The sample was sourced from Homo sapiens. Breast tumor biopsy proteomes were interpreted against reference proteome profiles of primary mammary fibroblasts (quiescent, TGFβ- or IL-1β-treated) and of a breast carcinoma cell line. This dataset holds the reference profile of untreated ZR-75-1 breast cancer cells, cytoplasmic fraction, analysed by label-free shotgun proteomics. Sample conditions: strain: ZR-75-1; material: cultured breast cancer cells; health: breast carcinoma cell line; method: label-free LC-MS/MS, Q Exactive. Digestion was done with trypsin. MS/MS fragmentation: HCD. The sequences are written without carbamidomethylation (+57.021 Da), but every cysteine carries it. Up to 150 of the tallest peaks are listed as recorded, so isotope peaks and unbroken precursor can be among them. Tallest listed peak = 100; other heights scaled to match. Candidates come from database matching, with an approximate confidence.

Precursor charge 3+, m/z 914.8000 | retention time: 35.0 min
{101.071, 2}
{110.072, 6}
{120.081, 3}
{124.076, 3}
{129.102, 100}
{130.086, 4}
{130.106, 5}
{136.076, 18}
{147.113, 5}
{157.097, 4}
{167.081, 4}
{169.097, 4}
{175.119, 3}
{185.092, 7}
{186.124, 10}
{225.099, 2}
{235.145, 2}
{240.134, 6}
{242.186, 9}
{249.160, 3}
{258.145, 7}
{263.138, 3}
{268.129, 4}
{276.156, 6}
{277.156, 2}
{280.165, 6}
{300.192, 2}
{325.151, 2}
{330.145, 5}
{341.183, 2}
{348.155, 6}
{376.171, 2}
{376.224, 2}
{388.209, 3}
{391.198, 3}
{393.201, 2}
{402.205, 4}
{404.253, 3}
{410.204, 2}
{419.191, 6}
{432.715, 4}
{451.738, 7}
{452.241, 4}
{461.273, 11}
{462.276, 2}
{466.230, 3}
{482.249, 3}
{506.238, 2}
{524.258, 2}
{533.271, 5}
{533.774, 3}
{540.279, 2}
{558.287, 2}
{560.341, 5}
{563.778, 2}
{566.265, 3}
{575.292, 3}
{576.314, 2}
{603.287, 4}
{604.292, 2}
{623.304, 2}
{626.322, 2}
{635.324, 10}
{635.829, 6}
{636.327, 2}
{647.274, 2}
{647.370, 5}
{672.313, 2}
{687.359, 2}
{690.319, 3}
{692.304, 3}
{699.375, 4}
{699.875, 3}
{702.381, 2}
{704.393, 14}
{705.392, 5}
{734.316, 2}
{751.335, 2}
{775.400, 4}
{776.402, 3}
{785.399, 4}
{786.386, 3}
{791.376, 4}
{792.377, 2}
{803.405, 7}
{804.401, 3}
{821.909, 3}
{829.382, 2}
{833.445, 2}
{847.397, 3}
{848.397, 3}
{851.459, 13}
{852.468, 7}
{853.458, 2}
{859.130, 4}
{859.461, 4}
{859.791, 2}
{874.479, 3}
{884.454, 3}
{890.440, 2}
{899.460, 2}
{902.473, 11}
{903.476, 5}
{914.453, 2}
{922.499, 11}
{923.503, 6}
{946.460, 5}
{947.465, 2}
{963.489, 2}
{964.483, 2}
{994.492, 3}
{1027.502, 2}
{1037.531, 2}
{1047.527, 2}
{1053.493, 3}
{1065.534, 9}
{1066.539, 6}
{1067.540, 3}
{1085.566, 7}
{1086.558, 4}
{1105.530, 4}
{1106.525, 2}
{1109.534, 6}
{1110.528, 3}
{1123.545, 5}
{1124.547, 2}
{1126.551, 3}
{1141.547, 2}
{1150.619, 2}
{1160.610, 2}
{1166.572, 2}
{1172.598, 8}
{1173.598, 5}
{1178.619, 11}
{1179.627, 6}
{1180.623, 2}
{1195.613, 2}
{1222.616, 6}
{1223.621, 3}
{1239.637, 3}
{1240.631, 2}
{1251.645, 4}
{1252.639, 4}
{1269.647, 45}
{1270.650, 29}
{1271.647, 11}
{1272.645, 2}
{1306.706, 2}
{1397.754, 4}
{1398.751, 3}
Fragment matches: 147.11 [y1]; 276.16 [y2]; 404.25 [y3]; 461.27 [y4]; 560.34 [y5]; 647.37 [y6]; 704.39 [y7]; 851.46 [y8]; 922.50 [y9]; 1085.57 [y10]; 1172.60 [y11]; 1269.65 [y12]; 635.32 [y12^2]; 1397.75 [y13]; 699.38 [y13^2]; 946.46 [b16^2]; 1141.55 [b20^2]; 129.10 [y1-18]; 130.09 [y1-17]; 258.15 [y2-18]; 687.36 [y7-17]; 833.45 [y8-18]; 1251.65 [y12-18]; 626.32 [y12-18^2]; 419.19 [a3]; 300.19 [int. SIV]; 330.15 [int. PSY-18]; 348.16 [int. PSY]; 376.22 [int. IVY]; 391.20 [int. FGSV]; 566.27 [int. PSYAF]; 110.07 [imm H]; 120.08 [imm F]; 136.08 [imm Y]; 130.11 [y1-18 iso1]; 277.16 [y2 iso1]; 462.28 [y4 iso1]; 635.83 [y12^2 iso1]; 636.33 [y12^2 iso2]; 699.88 [y13^2 iso1]; 705.39 [y7 iso1]; 852.47 [y8 iso1]; 923.50 [y9 iso1]; 1173.60 [y11 iso1]; 1252.64 [y12-18 iso1]; 1270.65 [y12 iso1]; 1271.65 [y12 iso2]; 1272.65 [y12 iso3]; 1398.75 [y13 iso1]
Peptide matches:
1. (ac)-M(ox)EKGEHSIVYLKPSYAFGSVGKEK [0.99]
Formula: C124H192N30O38S
Theoretical neutral mass: 2741.3735 Da
Precursor error: +1.7 ppm
Cleavages seen: 13 of 23
Protein match: Peptidyl-prolyl cis-trans isomerase FKBP4 (FKBP4, Q02790)
Location: 211-234
Taxon: Homo sapiens
Neutral mass: 2741.378 Da
Stretches of unproven order: M1-L11